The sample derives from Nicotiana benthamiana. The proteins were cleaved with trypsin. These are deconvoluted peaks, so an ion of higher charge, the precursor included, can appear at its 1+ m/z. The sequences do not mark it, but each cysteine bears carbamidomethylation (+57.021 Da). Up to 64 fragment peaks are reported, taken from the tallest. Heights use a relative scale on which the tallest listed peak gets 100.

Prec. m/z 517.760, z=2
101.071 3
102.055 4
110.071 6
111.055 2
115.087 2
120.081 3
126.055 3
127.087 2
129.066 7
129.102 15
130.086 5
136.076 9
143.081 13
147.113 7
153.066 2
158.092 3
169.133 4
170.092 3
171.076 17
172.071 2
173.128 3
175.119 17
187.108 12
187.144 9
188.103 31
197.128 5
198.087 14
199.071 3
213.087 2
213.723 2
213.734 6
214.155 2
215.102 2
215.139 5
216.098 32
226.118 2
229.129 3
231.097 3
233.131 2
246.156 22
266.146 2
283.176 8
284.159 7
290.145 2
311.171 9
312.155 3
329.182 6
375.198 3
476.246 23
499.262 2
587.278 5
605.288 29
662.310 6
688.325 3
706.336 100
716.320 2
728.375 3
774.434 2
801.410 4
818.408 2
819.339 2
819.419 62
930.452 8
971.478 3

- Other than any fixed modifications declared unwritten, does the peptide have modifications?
  None.

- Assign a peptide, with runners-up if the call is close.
  NTLTETEAR
Confidence: 99%

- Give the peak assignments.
  imm. E at 102.055, y_1-17 at 158.092, y_1 at 175.119, int. TL-28 at 187.144, a_2 at 188.103, int. TL-18 at 197.128, b_2-18 at 198.087, b_2-17 at 199.071, int. TE-18 at 213.087, int. TL at 215.139, b_2 at 216.098, y_2-17 at 229.129, int. TE at 231.097, y_2 at 246.156, b_3-18 at 311.171, b_3-17 at 312.155, b_3 at 329.182, y_3 at 375.198, y_4 at 476.246, y_5-18 at 587.278, y_5 at 605.288, y_6-18 at 688.325, y_6 at 706.336, y_7-18 at 801.410, y_7 at 819.419

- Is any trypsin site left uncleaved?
  Zero.